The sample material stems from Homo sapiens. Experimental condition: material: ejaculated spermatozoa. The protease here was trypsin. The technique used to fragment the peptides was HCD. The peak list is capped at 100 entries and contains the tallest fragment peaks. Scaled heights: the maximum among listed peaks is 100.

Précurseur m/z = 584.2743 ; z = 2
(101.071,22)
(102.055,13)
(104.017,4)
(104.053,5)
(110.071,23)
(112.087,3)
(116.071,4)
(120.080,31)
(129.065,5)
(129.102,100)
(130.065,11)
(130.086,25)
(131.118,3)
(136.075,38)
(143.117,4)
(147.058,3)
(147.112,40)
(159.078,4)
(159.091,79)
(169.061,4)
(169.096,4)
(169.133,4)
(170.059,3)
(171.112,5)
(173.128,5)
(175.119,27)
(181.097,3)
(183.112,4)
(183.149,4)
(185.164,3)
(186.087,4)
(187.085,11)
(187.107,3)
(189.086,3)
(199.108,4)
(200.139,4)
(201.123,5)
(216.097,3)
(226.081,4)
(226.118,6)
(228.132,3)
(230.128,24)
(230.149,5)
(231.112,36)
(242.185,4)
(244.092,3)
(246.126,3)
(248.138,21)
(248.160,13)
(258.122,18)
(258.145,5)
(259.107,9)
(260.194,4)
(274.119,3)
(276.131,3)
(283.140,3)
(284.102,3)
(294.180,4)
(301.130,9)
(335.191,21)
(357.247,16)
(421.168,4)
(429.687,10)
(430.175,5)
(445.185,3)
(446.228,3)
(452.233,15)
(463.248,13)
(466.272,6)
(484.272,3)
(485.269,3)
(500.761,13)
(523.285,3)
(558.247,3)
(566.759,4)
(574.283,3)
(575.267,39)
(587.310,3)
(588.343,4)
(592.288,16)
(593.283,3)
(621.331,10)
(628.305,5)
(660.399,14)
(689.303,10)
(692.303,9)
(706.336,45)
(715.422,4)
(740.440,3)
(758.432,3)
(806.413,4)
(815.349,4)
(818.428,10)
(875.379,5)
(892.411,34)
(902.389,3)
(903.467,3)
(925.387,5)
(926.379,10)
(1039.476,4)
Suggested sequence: QFWNEQSTK, high
Calculated monoisotopic mass: 1166.5356 Da
Intensity explained: 56%
Bond coverage: 8 of 8
Taxon: Homo sapiens
Order taken from the database: none
Labelled peaks:
  101.071 a(1)
  102.055 immonium E
  120.080 immonium F
  129.102 y(1)-H2O
  130.086 y(1)-NH3
  147.112 y(1)
  159.091 immonium W
  189.086 int ST
  216.097 int QS
  226.081 int NE-H2O
  230.149 y(2)-H2O
  244.092 int NE
  248.138 a(2)
  248.160 y(2)
  258.122 b(2)-H2O
  259.107 b(2)-NH3
  276.131 b(2)
  301.130 int WN
  335.191 y(3)
  445.185 b(3)-NH3
  446.228 y(4)-NH3
  463.248 y(4)
  558.247 b(4)-H2O
  574.283 y(5)-H2O
  575.267 p-H2O^2
  592.288 y(5)
  689.303 y(6)-NH3
  706.336 y(6)
  815.349 b(6)-H2O
  875.379 y(7)-NH3
  892.411 y(7)
  902.389 b(7)-H2O
  1039.476 y(8)